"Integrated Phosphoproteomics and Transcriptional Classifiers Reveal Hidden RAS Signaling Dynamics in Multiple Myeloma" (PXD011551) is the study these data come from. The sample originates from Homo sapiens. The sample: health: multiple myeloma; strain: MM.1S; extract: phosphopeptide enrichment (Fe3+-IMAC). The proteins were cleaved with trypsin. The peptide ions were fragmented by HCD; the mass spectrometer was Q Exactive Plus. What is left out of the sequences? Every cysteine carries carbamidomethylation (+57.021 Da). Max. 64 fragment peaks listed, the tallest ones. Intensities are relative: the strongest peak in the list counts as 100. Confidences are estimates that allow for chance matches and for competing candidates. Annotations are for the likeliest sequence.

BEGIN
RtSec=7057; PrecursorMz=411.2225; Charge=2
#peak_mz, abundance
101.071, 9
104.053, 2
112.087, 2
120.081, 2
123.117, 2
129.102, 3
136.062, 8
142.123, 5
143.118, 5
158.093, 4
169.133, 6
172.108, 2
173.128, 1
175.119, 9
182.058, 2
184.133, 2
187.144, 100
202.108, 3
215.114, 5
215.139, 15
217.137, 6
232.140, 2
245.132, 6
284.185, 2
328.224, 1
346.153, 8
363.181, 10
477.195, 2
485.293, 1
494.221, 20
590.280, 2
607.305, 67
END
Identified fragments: a2 187.144 | y5 607.305 | y4 494.221 | b2 215.139 | y3 363.181 | y1 175.119 | y3-NH3 346.153 | int LM 245.132 | int LM-CO 217.137 | y2-NH3 215.114 | y1-NH3 158.093 | y4-NH3 477.195 | y2 232.140 | Imm-M 104.053 | y5-NH3 590.280 | Imm-R-NH3 112.087 | b3 328.224
Best candidate: TILMMGR
Probability correct: 0.99
Molecular formula: C34H64N10O9S2 | Monoisotopic mass: 820.4299 Da | Error: +0.6 ppm | Matched intensity: 83% | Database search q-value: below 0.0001 | Protein match: Elongation factor 2 (EEF2, P13639) | Protein positions: 450-456 | Protein's organism: Homo sapiens